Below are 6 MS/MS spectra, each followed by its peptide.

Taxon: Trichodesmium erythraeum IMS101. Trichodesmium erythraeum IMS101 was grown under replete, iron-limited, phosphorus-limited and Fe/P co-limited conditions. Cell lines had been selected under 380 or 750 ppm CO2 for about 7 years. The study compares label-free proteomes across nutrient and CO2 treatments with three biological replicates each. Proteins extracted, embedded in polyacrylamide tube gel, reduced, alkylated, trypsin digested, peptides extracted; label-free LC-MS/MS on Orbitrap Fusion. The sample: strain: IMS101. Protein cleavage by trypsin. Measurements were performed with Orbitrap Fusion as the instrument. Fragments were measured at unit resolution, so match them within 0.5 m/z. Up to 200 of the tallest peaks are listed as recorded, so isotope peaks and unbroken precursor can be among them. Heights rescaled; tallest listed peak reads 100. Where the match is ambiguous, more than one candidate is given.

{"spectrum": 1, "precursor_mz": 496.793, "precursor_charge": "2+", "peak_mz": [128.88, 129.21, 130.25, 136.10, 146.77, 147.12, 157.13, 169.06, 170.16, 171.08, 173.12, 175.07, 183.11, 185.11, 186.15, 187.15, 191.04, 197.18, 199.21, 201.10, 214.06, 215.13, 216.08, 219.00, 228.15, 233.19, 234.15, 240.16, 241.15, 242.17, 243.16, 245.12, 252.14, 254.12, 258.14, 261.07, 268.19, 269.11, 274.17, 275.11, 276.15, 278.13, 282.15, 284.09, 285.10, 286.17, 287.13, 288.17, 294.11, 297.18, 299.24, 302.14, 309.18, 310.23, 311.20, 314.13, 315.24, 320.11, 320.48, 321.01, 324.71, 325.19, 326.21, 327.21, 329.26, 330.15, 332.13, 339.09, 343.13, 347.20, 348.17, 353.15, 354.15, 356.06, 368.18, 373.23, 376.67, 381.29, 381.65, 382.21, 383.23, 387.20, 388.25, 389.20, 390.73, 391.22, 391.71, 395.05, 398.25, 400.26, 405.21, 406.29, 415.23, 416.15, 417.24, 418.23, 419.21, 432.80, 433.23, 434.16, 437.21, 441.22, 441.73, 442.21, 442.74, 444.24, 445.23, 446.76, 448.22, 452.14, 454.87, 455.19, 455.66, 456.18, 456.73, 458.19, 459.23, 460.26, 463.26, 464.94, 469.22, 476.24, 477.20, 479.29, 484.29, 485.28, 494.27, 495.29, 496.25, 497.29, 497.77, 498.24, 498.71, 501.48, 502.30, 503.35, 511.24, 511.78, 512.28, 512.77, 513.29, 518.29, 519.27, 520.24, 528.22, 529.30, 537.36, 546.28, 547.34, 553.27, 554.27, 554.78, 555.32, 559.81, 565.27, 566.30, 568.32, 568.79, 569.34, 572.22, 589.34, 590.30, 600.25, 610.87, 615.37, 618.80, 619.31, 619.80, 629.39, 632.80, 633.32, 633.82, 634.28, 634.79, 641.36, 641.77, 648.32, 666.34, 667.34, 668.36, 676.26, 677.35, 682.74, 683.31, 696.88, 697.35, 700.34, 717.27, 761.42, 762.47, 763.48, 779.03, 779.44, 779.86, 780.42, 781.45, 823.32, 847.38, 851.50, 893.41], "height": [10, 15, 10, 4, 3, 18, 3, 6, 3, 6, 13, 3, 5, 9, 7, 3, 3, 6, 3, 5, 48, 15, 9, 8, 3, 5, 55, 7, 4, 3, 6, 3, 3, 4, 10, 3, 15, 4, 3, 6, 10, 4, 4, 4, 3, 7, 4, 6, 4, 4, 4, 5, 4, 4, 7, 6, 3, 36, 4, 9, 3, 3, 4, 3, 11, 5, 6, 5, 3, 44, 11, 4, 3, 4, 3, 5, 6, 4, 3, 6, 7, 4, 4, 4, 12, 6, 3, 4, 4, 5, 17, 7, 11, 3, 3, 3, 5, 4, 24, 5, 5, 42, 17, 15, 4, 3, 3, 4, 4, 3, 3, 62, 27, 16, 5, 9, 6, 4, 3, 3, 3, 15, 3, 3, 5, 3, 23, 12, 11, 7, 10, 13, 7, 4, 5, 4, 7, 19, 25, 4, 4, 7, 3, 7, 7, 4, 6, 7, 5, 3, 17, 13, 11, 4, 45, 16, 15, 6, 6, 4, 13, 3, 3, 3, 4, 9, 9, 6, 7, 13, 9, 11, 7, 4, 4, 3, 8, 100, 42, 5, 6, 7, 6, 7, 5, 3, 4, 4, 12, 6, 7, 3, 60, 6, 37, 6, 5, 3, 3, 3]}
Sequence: GGVLTAFLSK, 99%
Elemental formula: C46H77N11O13; Intensity explained: 27%; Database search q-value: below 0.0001
Peaks accounted for: y1 147.12; y2 234.15; y3 347.20; y4 494.27; y5 565.27; y6 666.34; y7 779.44; b3 214.06; y4-H2O 476.24; y6-H2O 648.32; y7-H2O 761.42; b4-H2O 309.18; y5 isotope 566.30; y6 isotope 667.34

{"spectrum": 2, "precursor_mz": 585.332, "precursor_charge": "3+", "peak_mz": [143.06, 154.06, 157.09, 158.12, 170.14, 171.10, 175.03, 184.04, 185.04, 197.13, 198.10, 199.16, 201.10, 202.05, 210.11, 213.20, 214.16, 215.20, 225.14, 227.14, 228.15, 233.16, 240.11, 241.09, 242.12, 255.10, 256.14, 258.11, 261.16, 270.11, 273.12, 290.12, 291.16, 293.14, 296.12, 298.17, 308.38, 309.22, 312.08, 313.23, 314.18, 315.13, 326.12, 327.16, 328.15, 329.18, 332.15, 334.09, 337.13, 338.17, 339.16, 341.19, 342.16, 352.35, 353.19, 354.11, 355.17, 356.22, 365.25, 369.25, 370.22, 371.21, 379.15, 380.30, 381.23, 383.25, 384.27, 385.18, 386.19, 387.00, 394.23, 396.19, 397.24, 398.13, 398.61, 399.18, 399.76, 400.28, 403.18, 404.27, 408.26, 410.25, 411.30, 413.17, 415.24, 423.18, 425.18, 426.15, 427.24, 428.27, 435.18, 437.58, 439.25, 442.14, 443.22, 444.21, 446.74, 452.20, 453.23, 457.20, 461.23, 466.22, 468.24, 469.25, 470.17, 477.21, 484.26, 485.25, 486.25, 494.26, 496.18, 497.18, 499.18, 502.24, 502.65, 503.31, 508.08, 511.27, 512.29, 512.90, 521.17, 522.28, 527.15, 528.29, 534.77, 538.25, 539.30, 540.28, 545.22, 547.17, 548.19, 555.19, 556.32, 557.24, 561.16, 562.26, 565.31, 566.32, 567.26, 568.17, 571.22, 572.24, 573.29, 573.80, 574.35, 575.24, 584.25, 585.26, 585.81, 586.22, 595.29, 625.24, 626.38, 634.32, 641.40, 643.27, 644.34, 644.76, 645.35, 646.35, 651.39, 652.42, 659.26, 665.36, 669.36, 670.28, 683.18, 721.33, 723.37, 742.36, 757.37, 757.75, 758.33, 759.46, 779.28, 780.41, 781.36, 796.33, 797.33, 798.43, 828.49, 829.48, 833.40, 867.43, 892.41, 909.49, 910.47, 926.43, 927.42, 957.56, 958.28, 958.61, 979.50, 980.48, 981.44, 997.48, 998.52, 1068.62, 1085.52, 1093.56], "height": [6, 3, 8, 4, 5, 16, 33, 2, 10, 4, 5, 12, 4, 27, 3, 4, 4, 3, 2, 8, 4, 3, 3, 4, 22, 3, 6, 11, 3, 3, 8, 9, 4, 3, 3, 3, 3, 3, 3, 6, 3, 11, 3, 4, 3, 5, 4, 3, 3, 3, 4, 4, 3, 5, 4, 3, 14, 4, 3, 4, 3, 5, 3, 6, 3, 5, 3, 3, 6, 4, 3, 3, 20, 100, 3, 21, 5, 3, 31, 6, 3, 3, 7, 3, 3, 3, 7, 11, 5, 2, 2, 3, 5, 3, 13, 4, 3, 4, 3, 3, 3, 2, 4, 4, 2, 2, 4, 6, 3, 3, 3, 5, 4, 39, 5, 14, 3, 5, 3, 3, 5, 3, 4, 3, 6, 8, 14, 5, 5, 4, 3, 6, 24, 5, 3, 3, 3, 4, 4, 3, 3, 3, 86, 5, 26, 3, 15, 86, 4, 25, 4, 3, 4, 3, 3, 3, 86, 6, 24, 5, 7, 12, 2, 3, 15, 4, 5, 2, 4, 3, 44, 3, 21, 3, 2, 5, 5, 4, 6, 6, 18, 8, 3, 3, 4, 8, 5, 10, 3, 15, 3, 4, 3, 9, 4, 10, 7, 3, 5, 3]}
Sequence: SNLQLLQEALAAVIDR, 99%
Elemental formula: C76H132N22O25; Intensity explained: 35%; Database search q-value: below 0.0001
Peaks accounted for: y1 175.03; y2 290.12; y3 403.18; y4 502.24; y5 573.29; y6 644.34; y7 757.37; y8 828.49; y9 957.56; y10 1085.52; b2 202.05; b3 315.13; b4 443.22; b6 669.36; b8 926.43; b9 997.48; b2-NH3 185.04; b4-NH3 426.15; b5-NH3 539.30; b6-NH3 652.42; b9-NH3 980.48; y3 isotope 404.27; b4 isotope 444.21; b5-NH3 isotope 540.28; b6 isotope 670.28; y8 isotope 829.48; b8 isotope 927.42; b9-NH3 isotope 981.44; b9 isotope 998.52

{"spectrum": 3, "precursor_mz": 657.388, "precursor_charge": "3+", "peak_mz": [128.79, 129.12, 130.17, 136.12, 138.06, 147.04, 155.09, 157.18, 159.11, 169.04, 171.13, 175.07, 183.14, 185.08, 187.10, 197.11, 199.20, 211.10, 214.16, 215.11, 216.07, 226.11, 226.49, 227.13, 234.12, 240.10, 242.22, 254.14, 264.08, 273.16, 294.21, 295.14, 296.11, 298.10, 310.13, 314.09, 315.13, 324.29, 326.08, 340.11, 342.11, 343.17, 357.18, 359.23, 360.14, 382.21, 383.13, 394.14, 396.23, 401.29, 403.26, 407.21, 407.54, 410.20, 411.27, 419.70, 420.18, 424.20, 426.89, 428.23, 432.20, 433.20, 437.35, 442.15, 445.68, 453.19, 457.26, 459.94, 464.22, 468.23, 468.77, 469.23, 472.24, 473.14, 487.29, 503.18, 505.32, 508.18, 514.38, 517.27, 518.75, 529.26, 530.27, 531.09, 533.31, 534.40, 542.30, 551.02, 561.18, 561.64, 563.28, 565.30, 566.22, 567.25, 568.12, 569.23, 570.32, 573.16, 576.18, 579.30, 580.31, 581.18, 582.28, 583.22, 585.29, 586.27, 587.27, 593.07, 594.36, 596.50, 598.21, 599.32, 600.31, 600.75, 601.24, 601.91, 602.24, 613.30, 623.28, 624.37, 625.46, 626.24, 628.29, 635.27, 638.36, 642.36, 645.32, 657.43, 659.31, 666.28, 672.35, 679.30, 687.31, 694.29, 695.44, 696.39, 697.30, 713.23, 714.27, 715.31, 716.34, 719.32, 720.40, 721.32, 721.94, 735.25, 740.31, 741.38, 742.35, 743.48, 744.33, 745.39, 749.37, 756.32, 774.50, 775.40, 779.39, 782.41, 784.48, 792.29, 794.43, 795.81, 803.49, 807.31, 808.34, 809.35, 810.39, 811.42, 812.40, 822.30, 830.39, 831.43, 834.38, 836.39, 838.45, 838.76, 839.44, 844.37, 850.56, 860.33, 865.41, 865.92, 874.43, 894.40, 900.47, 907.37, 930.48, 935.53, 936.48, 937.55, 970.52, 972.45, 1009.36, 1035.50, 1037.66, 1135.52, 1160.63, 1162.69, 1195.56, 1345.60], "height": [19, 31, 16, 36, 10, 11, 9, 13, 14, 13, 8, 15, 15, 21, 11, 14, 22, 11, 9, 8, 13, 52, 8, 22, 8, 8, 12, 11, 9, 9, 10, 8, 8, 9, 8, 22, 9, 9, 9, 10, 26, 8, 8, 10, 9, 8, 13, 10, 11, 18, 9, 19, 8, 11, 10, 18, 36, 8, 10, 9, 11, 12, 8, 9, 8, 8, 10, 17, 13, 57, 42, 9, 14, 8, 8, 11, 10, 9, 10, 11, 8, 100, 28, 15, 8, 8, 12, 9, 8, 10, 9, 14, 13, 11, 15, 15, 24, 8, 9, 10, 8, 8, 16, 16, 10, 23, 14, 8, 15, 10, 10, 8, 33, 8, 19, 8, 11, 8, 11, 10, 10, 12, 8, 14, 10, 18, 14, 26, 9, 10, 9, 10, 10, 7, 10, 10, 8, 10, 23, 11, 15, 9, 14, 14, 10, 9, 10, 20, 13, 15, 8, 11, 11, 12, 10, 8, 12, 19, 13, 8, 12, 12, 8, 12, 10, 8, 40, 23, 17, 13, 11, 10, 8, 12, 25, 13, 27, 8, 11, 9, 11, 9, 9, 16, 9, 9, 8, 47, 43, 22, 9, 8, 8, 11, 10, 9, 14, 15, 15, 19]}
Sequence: KLWGDPLPKPPVLPPTSK, 99%
Elemental formula: C95H152N22O23; Intensity explained: 23%; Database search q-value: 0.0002
Peaks accounted for: y1 147.04; y2 234.12; y4 432.20; y5 529.26; y6 642.36; y7 741.38; y8 838.45; y8^2+ 420.18; y9 935.53; y9^2+ 468.23; y11 1160.63; y14^2+ 743.48; b2 242.22; b3 428.23; b5 600.31; b7 810.39; b9 1035.50; b9^2+ 518.75; y1-H2O 129.12; b3-H2O 410.20; b5-H2O 582.28; b5-NH3 583.22; b6-H2O 679.30; a2 214.16; W immonium 159.11; y5 isotope 530.27; y7 isotope 742.35; b7 isotope 811.42

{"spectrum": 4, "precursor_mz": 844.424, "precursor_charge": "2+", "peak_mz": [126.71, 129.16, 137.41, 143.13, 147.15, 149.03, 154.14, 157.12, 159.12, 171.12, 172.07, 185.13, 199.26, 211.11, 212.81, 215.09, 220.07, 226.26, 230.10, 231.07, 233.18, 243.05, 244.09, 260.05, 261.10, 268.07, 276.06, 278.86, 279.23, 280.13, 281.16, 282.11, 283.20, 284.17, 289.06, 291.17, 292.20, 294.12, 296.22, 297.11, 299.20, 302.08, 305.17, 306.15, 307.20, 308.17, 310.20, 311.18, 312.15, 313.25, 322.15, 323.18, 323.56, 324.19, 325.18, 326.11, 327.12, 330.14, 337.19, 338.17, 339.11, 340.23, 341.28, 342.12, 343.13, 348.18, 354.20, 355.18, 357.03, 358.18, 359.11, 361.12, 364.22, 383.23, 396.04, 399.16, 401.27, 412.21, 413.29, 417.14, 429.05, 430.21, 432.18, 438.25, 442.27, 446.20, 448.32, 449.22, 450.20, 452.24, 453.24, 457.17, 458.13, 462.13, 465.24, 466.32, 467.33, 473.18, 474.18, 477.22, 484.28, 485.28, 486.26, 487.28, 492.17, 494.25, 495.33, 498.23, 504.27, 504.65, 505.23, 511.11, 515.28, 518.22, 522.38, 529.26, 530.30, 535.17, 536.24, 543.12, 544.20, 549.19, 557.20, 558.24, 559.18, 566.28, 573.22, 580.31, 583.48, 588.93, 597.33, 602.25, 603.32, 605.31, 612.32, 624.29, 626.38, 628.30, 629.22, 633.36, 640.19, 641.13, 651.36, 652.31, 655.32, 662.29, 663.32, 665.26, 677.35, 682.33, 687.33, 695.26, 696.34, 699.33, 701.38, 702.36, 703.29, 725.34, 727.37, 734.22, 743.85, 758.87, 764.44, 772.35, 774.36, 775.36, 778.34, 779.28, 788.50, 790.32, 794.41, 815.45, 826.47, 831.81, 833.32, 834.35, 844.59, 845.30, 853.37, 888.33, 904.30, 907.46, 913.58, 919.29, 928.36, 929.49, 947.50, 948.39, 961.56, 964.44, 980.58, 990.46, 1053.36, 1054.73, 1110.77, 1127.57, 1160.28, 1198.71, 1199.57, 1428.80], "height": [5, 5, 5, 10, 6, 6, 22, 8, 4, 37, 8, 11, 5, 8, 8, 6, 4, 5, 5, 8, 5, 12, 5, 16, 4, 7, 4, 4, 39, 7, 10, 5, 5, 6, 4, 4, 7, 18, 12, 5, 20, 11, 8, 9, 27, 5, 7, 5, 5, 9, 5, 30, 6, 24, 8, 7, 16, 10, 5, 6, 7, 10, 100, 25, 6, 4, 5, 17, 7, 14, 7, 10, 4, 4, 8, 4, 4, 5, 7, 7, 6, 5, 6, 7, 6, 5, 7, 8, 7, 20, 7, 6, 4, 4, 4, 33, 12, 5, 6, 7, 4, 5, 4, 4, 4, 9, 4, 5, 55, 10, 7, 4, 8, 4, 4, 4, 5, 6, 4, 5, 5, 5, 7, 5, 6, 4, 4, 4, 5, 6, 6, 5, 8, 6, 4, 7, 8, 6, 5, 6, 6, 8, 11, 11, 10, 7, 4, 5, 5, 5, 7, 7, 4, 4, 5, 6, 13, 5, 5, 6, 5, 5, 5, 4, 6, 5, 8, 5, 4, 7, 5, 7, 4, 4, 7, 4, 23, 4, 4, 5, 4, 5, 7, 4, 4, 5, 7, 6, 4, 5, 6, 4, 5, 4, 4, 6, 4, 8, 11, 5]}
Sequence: MQTEAFSELFPLFK, 90%
Elemental formula: C80H118N16O22S; Intensity explained: 11%; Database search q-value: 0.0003
Peaks accounted for: y1 147.15; y2 294.12; y4 504.27; y5 651.36; y6 764.44; y8 980.58; y9 1127.57; y10 1198.71; y12 1428.80; b2 260.05; b3 361.12; b2-NH3 243.05; b4-NH3 473.18; b5-NH3 544.20; b7-NH3 778.34; a4 462.13; b7-NH3 isotope 779.28

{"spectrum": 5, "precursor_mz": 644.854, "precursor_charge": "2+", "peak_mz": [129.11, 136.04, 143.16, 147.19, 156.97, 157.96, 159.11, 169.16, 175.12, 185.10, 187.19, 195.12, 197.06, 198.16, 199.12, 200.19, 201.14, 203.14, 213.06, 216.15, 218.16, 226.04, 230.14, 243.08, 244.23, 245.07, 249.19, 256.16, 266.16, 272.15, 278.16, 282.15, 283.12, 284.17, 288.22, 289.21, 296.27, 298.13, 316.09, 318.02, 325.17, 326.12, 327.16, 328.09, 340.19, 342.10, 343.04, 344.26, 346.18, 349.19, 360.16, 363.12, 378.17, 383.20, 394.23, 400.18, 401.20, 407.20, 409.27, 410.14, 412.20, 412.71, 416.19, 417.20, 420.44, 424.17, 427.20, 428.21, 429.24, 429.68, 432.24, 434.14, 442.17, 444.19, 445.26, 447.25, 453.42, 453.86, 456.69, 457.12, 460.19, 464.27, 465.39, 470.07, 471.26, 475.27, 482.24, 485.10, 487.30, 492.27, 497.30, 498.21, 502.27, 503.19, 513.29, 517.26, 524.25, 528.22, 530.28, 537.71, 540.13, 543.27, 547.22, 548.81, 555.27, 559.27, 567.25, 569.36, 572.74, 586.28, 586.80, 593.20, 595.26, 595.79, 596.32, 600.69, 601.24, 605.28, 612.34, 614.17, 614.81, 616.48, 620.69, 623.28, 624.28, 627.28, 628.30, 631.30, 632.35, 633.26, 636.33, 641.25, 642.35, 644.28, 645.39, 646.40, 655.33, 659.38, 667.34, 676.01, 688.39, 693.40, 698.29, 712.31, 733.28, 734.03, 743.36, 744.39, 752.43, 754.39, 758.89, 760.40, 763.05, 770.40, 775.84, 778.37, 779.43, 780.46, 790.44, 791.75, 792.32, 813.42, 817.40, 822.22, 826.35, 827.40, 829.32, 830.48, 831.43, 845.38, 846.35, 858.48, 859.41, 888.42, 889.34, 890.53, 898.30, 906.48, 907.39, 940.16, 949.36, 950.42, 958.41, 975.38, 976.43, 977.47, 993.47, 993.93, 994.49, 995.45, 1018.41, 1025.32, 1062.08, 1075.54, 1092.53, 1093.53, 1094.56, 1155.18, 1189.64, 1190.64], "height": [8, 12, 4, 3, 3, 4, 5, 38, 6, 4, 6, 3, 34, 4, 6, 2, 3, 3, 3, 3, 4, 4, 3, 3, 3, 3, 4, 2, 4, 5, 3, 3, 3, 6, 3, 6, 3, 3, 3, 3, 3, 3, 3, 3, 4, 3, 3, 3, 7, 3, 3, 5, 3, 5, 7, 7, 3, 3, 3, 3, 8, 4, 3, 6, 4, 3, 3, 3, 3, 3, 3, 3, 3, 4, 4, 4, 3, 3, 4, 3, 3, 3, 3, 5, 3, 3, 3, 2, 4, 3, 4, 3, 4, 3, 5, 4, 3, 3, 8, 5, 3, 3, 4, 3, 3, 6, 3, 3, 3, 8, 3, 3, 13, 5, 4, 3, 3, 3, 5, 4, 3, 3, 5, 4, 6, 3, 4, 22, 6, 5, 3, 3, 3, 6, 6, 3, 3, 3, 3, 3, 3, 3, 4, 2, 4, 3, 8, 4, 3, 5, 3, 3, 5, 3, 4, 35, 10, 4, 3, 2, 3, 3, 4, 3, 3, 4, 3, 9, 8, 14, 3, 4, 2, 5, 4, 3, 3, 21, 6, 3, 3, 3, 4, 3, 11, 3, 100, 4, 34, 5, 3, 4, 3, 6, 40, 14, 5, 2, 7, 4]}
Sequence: VPVSQFTLQNR, 99%
Elemental formula: C57H93N17O17; Intensity explained: 37%; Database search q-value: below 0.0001
Peaks accounted for: y1 175.12; y2 289.21; y3 417.20; y4 530.28; y5 631.30; y6 778.37; y7 906.48; y8 993.47; y9 1092.53; y10 1189.64; y10^2+ 595.26; b2 197.06; b4 383.20; y6-H2O 760.40; y8-NH3 976.43; b3-H2O 278.16; b6-NH3 641.25; a2 169.16; y5 isotope 632.35; y6 isotope 779.43; y7 isotope 907.39; y8-NH3 isotope 977.47; y9 isotope 1093.53; y10 isotope 1190.64

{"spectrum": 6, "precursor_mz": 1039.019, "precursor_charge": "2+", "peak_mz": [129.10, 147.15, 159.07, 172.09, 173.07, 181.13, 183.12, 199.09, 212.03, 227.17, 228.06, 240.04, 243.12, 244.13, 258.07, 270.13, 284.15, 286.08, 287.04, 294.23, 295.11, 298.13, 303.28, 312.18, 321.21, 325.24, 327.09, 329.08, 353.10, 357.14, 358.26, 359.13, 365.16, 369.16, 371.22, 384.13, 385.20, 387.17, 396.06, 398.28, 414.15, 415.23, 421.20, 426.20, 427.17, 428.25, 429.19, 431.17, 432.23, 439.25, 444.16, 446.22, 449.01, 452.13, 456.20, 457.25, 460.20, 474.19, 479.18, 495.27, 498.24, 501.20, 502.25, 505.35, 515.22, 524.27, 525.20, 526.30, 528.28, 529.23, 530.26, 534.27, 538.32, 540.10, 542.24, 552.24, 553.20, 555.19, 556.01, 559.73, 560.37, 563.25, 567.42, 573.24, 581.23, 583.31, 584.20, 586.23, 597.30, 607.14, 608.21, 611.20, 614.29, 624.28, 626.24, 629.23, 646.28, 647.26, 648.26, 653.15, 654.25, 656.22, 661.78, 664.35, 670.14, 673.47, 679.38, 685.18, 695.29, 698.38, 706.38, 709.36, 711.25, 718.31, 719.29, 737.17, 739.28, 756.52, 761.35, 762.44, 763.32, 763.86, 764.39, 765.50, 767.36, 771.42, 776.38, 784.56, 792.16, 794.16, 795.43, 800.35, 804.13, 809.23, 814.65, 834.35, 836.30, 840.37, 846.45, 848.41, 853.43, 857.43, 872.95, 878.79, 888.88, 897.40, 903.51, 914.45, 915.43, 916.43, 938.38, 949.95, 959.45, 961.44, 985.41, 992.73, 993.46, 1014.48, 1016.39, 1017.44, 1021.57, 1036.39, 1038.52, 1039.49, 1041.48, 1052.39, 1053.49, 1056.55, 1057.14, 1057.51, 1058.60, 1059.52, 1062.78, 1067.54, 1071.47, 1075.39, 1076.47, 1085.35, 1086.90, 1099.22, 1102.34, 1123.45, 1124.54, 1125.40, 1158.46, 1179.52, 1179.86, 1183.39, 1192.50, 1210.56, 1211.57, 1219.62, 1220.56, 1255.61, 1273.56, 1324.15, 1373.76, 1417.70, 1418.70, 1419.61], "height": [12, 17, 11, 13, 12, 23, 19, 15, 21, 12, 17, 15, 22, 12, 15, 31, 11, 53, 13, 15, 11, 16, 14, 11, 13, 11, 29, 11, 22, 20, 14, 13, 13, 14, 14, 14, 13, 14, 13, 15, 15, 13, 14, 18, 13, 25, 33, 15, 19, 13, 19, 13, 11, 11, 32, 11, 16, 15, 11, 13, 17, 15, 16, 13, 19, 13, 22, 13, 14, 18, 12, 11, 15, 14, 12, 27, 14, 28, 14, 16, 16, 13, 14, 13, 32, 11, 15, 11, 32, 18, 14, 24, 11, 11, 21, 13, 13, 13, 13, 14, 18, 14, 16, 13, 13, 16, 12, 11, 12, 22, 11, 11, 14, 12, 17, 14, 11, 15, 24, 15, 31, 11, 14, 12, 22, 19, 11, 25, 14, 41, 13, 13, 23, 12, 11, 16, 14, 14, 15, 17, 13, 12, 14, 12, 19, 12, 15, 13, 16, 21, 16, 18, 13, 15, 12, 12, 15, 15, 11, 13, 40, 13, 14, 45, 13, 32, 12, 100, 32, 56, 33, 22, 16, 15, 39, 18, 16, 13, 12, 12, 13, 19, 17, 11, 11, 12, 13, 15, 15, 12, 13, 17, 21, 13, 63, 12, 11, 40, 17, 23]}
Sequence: STVGEVSPTYPNFTGFVFK, 90%
Elemental formula: C98H141N21O29; Intensity explained: 15%; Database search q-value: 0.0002
Peaks accounted for: y1 147.15; y2 294.23; y5 597.30; y6 698.38; y8 959.45; y9 1056.55; y10 1219.62; y12 1417.70; b5 474.19; b6 573.24; b10 1021.57; b3-H2O 270.13; b4-H2O 327.09; b5-H2O 456.20; b6-H2O 555.19; b8-H2O 739.28; b9-H2O 840.37; a5 446.22; b5-H2O isotope 457.25; y12 isotope 1418.70